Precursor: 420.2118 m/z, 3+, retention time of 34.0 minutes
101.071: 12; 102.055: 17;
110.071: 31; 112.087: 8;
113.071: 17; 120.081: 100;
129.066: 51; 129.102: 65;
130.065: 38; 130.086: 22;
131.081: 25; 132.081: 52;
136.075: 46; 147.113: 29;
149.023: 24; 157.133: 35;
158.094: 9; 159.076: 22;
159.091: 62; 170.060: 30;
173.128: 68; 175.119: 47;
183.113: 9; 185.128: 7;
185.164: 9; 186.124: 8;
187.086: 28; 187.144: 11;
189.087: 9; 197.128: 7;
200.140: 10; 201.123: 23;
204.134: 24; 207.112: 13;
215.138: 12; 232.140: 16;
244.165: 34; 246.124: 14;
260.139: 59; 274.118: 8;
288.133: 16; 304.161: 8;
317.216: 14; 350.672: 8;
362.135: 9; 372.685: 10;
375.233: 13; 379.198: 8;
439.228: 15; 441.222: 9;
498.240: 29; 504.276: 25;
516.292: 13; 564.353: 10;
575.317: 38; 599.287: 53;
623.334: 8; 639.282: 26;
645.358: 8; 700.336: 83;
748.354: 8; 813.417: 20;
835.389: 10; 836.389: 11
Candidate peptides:
#1 TWSAITTGHER (prob. 99%)
Modified residues: none | Chemical formula: C54H83N17O18 | Calculated mass: 1257.6102 Da | Error: +2.7 ppm | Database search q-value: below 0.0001 | Taxon: Drosophila melanogaster
Fragment ions: immonium E (102.055) | immonium H (110.071) | immonium R-NH3 (112.087) | y1-NH3 (158.094) | immonium W (159.091) | y1 (175.119) | a2 (260.139) | b2 (288.133) | y2 (304.161) | y6++ (350.672) | y3 (441.222) | y4 (498.240) | y5 (599.287) | y6 (700.336) | y7 (813.417)

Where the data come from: Organism(s): Drosophila melanogaster. Digestion enzyme: trypsin. Fragmentation by HCD; spectra measured on Q Exactive.